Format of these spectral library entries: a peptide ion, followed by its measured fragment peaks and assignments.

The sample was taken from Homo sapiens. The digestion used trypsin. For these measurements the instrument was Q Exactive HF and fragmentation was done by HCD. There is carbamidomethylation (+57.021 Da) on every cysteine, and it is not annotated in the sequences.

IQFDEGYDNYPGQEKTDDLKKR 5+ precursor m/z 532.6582
(193.10 13); (212.07 7); (218.02 27); (221.09 25); (225.04 8); (225.13 7) b2-NH3;
(230.08 26) internal DN; (231.10 6); (239.10 10); (242.15 27) b2; (243.48 6); (250.12 16);
(272.70 18) y4^2; (279.10 7) internal YD; (281.05 7); (295.10 15); (302.10 9) internal DEG; (302.95 20);
(303.22 9) y2; (330.21 11) y5^2; (357.22 15); (369.12 9); (373.15 6); (419.12 12);
(431.31 10) y3; (439.91 10) y11^3; (447.76 12); (449.17 12) internal FDEG; (466.26 8); (466.93 6);
(472.26 68) y12^3; (472.59 83) y12^3 iso1; (502.30 7) y8^2; (504.25 11) b4; (526.62 13) y13^3; (526.94 9);
(535.33 7); (544.40 11) y4; (558.95 7); (559.62 6); (561.29 7); (573.36 7);
(591.63 6); (597.30 25); (603.30 7); (608.81 6); (631.34 8); (645.34 6);
(650.84 7) y11-NH3^2; (659.35 31) y11^2; (659.86 24); (672.31 8) b6-H2O; (690.31 22) b6; (699.39 12);
(699.86 6); (707.89 100) y12^2; (779.40 9); (789.42 13) y13^2; (793.44 9); (871.37 8);
(875.49 8) y7; (906.28 7); (1245.23 7)
Probability correct: 99%

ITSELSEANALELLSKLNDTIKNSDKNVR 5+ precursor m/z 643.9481
(225.66 13); (243.13 27) internal EL; (300.12 17); (302.95 100); (349.63 12); (413.20 16) b4-H2O;
(431.21 32) b4; (516.32 17) y4; (519.83 14); (537.32 13) y9^2; (577.98 20) y15^3; (578.32 33) y15^3 iso1;
(615.68 45) y16^3; (653.37 64) y17^3; (684.37 16); (690.38 39); (696.39 83) y18^3; (702.36 17) y12^2;
(734.08 54) y19^3; (735.07 22); (749.46 16); (751.39 20); (757.76 21) y20^3; (758.09 56);
(758.91 25) y13^2; (759.41 42) y13^2 iso1; (795.77 34) y21^3; (813.78 18); (819.45 32) y22^3; (822.94 17) y14^2;
(823.47 18); (830.43 15); (832.42 34) y7; (862.47 28) b24^3; (862.78 27); (866.47 54) y15^2;
(879.49 17); (885.80 26); (891.49 28) y24^3; (891.82 60) y24^3 iso1; (892.14 43); (923.00 48) y16^2;
(924.49 18); (929.17 19) y25^3; (929.49 40) y25^3 iso1; (945.44 17) b9; (960.52 16) y8; (980.05 25);
(1044.07 34) y18^2; (1916.36 21); (1943.11 17)
Probability correct: 99%